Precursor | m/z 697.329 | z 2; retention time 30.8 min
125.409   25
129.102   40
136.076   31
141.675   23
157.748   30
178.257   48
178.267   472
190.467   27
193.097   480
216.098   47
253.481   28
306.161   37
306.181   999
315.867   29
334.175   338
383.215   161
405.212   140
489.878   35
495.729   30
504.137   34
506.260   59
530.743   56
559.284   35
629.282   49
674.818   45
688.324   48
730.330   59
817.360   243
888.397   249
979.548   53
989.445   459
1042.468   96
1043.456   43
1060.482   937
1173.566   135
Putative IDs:
1. [Carbamidomethyl]-YLATASTMDHAR - 0.80
Ion assignments: 383.215 (y(3)), 629.282 (y(5)), 730.330 (y(6)), 817.360 (y(7)), 888.397 (y(8)), 989.445 (y(9)), 1060.482 (y(10)), 530.743 (y(10) 2+), 1173.566 (y(11)), 334.175 (b(2)), 405.212 (b(3)), 506.260 (b(4)), 1042.468 (y(10)-H2O), 1043.456 (y(10)-NH3), 559.284 (b(5)-H2O), 193.097 (a(1)), 306.181 (a(2)), 688.324 (parent-H2O 2+), 136.076 (imm. Y)

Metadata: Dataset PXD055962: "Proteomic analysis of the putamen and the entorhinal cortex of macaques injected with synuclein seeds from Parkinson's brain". Sample details: organism: Papio (baboon). The digestion used trypsin. Fragmentation: HCD; instrument: Orbitrap Fusion Lumos.